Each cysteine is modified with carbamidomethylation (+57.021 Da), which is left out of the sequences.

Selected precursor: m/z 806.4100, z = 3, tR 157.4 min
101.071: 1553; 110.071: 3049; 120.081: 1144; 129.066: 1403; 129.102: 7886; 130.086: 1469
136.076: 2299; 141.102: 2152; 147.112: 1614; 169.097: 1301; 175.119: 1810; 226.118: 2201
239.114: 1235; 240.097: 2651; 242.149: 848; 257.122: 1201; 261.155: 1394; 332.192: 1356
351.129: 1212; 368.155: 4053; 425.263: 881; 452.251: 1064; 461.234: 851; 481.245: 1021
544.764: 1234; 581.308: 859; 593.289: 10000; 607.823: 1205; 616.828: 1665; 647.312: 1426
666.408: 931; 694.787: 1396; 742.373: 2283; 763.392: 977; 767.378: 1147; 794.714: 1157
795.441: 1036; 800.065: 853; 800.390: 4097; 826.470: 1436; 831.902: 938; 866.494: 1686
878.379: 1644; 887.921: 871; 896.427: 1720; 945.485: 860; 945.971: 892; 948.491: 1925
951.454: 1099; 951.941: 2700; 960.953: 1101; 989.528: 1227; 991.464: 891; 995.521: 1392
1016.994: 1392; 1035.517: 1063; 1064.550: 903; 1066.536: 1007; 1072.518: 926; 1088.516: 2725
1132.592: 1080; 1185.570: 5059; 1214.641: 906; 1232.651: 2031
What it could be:
* APTSIKEVYKDPPLCAWEANK (prob. 0.99)
Elemental formula: C109H169N27O33S | Monoisotopic mass: 2416.2097 Da | Precursor error: -0.6 ppm | Matched intensity: 47% | From protein: Sperm microtubule inner protein 6 (SPMIP6, Q8NCR6) | Position in protein: 21-41 | Protein's organism: Homo sapiens
Explained peaks: 147.112 is y1; 261.155 is y2; 332.192 is y3; 461.234 is y4; 647.312 is y5; 878.379 is y7; 991.464 is y8; 1088.516 is y9; 544.764 is y9++; 1185.570 is y10; 593.289 is y10++; 169.097 is b2; 826.470 is b8; 989.528 is b9; 1232.651 is b11; 616.828 is b11++; 129.102 is y1-H2O; 130.086 is y1-NH3; 452.251 is b5-H2O; 1214.641 is b11-H2O; 607.823 is b11-H2O++; 141.102 is a2; 242.149 is a3; 136.076 is Y immonium

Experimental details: The specimen is from Homo sapiens. The sample: material: ejaculated spermatozoa. Enzymatic digestion was performed using trypsin. Fragmentation = HCD.